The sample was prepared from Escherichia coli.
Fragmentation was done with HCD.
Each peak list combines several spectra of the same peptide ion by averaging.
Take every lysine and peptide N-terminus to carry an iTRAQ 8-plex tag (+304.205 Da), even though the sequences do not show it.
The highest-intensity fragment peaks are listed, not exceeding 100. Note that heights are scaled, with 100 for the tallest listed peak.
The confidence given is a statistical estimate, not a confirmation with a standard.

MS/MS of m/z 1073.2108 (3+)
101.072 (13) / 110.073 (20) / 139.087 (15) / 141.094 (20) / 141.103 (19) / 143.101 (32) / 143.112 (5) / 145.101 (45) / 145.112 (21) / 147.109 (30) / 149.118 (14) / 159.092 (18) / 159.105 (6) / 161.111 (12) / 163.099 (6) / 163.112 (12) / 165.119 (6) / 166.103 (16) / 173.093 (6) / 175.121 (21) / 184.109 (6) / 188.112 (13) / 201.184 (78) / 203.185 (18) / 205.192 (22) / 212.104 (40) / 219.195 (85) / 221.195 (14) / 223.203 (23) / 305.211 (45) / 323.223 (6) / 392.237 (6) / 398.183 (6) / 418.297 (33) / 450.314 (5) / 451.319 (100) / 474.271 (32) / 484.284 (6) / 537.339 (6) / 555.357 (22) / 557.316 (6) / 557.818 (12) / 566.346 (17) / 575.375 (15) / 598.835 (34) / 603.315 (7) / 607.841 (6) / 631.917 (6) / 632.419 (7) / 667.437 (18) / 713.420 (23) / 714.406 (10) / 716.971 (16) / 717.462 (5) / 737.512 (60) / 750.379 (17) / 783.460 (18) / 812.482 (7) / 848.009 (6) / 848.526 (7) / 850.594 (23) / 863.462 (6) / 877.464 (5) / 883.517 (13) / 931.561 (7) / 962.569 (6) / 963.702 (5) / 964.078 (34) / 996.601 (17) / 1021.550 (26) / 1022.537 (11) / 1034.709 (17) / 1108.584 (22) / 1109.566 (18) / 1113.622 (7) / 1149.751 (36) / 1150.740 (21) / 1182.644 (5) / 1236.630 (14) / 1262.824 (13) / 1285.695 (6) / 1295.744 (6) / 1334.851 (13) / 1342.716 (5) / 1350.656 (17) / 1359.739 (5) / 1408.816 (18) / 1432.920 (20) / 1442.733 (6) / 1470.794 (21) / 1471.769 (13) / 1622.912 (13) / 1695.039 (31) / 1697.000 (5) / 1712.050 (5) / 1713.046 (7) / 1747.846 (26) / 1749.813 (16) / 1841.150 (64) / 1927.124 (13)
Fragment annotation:
mz,ion
175.121,y1 +R
474.271,y4 +GIE
603.315,y5 +E
750.379,y6 +F
863.462,y7 +L
1021.550,y9 +GT
1108.584,y10 +S
1236.630,y11 +Q
1350.656,y12 +N
1747.846,y15 +PNW
418.297,b1 +I
555.357,b2 +H
783.460,b4 +LD
392.237,b4^2
1113.622,b7 +TTQ
557.316,b7^2
607.841,b8^2 +T
1285.695,b9 +A
1342.716,b10 +G
1470.794,b11 +Q
537.339,b2-18
484.284,b6-18^2
598.835,b8-18^2
398.183,int PNW
101.072,Imm-Q
110.073,Imm-H
159.092,Imm-W
305.211,tag ion
1022.537,y9+i
Proposed sequence: IHLDTTQTAGQPNWNQSGTLFEGIER
Confidence: confident
Share of listed intensity explained: 26% | Protein's organism: Escherichia coli